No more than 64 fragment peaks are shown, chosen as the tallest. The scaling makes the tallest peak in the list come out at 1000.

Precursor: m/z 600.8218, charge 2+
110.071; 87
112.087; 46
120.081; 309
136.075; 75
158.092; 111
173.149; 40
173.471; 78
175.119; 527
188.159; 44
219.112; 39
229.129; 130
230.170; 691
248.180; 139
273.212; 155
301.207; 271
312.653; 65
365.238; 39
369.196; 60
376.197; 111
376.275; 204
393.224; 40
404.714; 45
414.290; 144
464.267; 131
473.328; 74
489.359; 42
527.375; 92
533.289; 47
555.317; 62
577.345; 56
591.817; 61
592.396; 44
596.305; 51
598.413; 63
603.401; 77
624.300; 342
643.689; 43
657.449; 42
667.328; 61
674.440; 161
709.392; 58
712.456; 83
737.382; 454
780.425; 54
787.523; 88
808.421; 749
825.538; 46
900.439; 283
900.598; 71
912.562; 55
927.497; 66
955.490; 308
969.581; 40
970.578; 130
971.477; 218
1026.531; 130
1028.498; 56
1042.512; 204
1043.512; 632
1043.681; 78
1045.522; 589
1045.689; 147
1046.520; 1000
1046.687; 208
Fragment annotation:
175.119  y(1)
393.224  y(3)
577.345  y(5)
900.439  y(7)
301.207  b(1)
464.267  b(2)
624.300  b(3)
737.382  b(4)
808.421  b(5)
955.490  b(6)
1026.531  b(7)
158.092  y(1)-NH3
229.129  y(2)-NH3
376.197  y(3)-NH3
273.212  a(1)
596.305  a(3)
709.392  a(4)
780.425  a(5)
927.497  a(6)
591.817  p-H2O 2+
219.112  internal-AF
112.087  imm. R-NH3
120.081  imm. F
136.075  imm. Y
230.170  tag ion
Rank 1: [TMT6plex]-AYC[Carbamidomethyl]LAFAR
Confidence in the match: confident
Modifications: a TMT 6/10/11-plex tag on the N-terminus and carbamidomethylation on C3
Molecular formula: C52[13C]4H86N13[15N]O13S
Calculated monoisotopic mass: 1199.6324 Da
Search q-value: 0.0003
Neutral mass: 1199.629 Da

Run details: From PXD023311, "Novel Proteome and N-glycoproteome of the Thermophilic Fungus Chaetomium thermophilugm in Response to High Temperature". The origin of the sample is Thermochaetoides thermophila. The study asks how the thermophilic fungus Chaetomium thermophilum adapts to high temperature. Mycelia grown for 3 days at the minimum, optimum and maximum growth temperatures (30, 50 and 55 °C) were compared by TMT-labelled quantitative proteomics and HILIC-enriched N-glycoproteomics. Conditions of this sample: strain: CGMCC 3.17990; material: mycelium; medium: CCM medium; time: 3 days growth; temperature: 30, 50 and 55 °C mixed in one TMT set; fraction: 13. Protease: trypsin. Instrument used: Q Exactive Plus. Fragmentation used: HCD.